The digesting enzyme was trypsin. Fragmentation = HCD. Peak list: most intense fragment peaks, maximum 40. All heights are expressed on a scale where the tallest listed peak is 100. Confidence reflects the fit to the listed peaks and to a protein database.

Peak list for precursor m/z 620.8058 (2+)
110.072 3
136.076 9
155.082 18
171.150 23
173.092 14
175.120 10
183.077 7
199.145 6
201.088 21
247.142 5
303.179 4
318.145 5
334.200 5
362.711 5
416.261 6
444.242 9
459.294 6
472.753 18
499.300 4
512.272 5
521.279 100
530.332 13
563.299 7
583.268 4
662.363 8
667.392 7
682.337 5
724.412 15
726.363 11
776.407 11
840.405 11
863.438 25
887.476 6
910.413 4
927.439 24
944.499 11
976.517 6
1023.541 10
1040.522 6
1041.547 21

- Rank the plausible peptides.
  EALSNYM[Oxidation]IQR [99%]

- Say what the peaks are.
  175.120 = y1+ | 303.179 = y2+ | 416.261 = y3+ | 563.299 = y4+ | 726.363 = y5+ | 840.405 = y6+ | 927.439 = y7+ | 1040.522 = y8+ | 201.088 = b2+ | 499.300 = y4-CH4SO+ | 662.363 = y5-CH4SO+ | 776.407 = y6-CH4SO+ | 863.438 = y7-CH4SO+ | 910.413 = y7-NH3+ | 183.077 = b2-H2O+ | 173.092 = a2+ | 136.076 = imm(Y)

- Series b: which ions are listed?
  b2.

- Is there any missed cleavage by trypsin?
  None were missed.